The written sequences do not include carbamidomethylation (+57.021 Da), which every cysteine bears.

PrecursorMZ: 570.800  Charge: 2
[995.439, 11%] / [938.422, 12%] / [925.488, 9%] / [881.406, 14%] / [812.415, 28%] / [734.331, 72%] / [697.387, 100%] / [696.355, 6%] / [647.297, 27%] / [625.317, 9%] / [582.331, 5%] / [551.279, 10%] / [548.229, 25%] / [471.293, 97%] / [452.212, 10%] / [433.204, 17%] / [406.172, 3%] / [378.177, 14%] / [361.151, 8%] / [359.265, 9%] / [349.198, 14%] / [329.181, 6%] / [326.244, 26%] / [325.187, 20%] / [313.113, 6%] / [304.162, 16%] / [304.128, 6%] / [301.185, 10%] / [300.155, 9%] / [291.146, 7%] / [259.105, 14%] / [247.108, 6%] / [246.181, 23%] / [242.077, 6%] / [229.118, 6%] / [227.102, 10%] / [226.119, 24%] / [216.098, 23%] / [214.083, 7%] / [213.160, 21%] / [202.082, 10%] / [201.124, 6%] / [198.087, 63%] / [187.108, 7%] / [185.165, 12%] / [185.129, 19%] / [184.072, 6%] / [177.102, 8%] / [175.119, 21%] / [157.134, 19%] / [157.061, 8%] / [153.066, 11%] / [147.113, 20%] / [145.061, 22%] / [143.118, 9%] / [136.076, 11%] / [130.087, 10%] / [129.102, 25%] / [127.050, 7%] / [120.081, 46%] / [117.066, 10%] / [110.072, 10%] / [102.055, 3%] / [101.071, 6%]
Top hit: GSALDPEPQVK [99%]
Modified residues: none; Chemical formula: C49H81N13O18; Matched intensity: 47%; From protein: Heterochromatin protein 1-binding protein 3 (Hp1bp3, Q3TEA8); Location: 248-258; Taxon: Mus musculus
Annotation: y1 at 147.113; y2 at 246.181; y4 at 471.293; y6 at 697.387; y6++ at 349.198; y7 at 812.415; b2 at 145.061; b3 at 216.098; b4 at 329.181; y1-H2O at 129.102; y1-NH3 at 130.087; y5-H2O at 582.331; b2-H2O at 127.050; b3-H2O at 198.087; a2 at 117.066; a4 at 301.185; int(ALD) at 300.155; int(PQV) at 325.187; int(PEPQ) at 452.212; int(PEPQV) at 551.279; Q immonium at 101.071; E immonium at 102.055
Another precursor seems to contribute: SGGGFSVDEER (2+), giving y1 at 175.119; b3 at 202.082; b4 at 259.105; y2 at 304.162; b5 at 406.172; y3 at 433.204; y4 at 548.229; y5 at 647.297; y6 at 734.331; y8 at 938.422; y9 at 995.439

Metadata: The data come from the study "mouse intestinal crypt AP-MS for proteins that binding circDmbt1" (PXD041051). Origin (species): Mus musculus. Conditions of this sample: material: intestinal crypt protein extract; treatment: control RNA probe pull-down; extract: biotin RNA probe pull-down eluate. Enzyme: trypsin. MS/MS on Q Exactive, fragmentation by HCD.